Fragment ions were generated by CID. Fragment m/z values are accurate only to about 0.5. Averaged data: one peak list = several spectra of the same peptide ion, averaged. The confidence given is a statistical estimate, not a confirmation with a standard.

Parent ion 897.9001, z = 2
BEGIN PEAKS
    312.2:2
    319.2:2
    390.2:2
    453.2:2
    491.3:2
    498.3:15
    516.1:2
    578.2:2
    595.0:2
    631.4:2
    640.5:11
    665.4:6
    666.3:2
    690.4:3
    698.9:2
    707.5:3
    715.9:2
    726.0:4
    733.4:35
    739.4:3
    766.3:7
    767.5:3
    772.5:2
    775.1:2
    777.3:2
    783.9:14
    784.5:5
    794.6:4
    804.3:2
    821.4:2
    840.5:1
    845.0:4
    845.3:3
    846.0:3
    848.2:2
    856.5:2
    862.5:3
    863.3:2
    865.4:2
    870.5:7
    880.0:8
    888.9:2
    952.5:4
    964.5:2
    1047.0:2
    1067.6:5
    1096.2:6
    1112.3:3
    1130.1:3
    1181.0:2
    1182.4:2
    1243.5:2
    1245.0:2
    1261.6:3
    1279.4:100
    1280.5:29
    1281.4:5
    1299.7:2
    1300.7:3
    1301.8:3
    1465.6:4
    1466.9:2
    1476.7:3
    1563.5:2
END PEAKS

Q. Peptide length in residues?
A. A total of 16 residues.

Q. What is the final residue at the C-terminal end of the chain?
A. R, arginine.

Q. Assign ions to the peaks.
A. 319.2 is y3 | 390.2 is y4 | 491.3 is y5 | 665.4 is y7 | 766.3 is y8 | 952.5 is y9 | 1067.6 is y10 | 1279.4 is y12 | 640.5 is y12^2 | 1465.6 is y13 | 733.4 is y13^2 | 783.9 is y14^2 | 516.1 is b4 | 1476.7 is b13 | 1261.6 is y12-H2O | 312.2 is b3-H2O | 498.3 is b4-H2O | 888.9 is prec-H2O^2 | 666.3 is y7 isotope | 1280.5 is y12 isotope

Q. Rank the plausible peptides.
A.
1) DITWPDDWTSSTASGR (confident)